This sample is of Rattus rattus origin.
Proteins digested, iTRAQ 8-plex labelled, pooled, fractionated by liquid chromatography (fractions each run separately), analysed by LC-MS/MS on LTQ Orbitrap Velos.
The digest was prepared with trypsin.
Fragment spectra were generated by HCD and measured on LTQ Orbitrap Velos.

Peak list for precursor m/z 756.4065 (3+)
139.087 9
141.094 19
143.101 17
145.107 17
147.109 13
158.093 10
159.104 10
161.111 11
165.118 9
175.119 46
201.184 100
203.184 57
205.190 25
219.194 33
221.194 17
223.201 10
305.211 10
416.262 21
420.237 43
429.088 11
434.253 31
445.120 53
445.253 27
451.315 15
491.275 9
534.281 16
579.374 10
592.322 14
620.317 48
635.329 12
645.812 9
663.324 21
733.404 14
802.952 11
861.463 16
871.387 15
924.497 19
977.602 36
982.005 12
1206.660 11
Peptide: (itraq8)-DNELRENDK(itraq8)EQLR
ID confidence: very strong, 99%
Modifications: an iTRAQ 8-plex tag on the N-terminus and an iTRAQ 8-plex tag on K9; Precursor error: -6.6 ppm; Share of listed intensity explained: 31%
Labelled peaks: y1 (175.119) | b1 (420.237) | y5 (977.602) | b3 (663.324) | y3 (416.262) | y12^2+ (924.497) | b2 (534.281) | b11-NH3^2+ (982.005) | a3 (635.329) | y10^2+ (802.952) | y7 (1206.660) | y1-NH3 (158.093) | cleaved tag (305.211) | b8^2+ (645.812)